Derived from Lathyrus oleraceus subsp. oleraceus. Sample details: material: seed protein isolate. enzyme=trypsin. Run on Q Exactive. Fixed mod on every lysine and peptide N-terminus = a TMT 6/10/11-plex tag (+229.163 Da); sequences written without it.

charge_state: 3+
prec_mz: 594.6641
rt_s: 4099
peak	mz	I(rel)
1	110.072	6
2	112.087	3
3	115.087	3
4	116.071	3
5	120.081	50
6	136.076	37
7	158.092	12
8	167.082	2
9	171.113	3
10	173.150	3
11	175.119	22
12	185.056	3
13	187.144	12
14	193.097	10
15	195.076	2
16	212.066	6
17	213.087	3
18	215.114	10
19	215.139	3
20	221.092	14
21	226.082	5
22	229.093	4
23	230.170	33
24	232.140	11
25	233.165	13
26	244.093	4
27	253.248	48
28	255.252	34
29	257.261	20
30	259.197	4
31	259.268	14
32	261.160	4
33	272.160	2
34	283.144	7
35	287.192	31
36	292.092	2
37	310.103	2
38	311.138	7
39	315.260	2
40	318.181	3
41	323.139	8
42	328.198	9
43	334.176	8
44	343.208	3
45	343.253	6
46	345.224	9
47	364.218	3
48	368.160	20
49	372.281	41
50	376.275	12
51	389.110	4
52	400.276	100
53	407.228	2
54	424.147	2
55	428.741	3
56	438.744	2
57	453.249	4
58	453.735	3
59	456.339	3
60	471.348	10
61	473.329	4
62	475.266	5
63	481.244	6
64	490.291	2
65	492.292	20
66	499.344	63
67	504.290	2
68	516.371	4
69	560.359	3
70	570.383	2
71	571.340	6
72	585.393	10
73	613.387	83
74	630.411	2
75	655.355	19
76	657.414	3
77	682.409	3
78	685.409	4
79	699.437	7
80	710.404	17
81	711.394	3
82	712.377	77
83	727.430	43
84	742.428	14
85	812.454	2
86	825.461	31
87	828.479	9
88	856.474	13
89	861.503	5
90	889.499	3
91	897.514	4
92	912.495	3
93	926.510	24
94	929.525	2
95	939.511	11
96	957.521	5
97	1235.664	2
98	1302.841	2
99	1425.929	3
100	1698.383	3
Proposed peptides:
1. GIVNNETLGYFIGR [0.99]
Modified residues: only the fixed ones | Chemical formula: C78[13C]4H129N20[15N]O23 | Intensity explained: 76% | From protein: glycine--tRNA ligase (KIW84_036266, A0A9D4Y4F8) | Position in protein: 386-399 | Taxon: Pisum sativum
Fragment matches: 400.276: b2+, 613.387: b4+, 712.377: y6+, 499.344: b3+, 120.081: immonium F, 727.430: b5+, 372.281: a2+, 136.076: immonium Y, 230.170: tag ion, 825.461: y7+, 287.192: b1+, 926.510: y8+, 175.119: y1+, 492.292: y4+, 368.160: internal GYF, 655.355: y5+, 710.404: b5-NH3+, 221.092: internal GY, 856.474: b6+, 233.165: internal FI-CO, 187.144: internal TL-CO, 158.092: y1-NH3+, 939.511: b7-H2O+, 232.140: y2+, 471.348: a3+, 215.114: y2-NH3+, 585.393: a4+, 193.097: internal GY-CO, 328.198: y3-NH3+, 345.224: y3+, 828.479: a6+, 334.176: internal LGY, 311.138: internal YF, 283.144: internal YF-CO, 699.437: a5+, 481.244: internal LGYF, 226.082: internal NE-H2O, 475.266: y4-NH3+, 957.521: b7+, 261.160: internal FI, 244.093: internal NE, 259.197: a1+, 229.093: internal NN, 318.181: internal FIG, 112.087: immonium R-NH3, 171.113: internal LG, 215.139: internal TL, 929.525: a7+, 272.160: internal TLG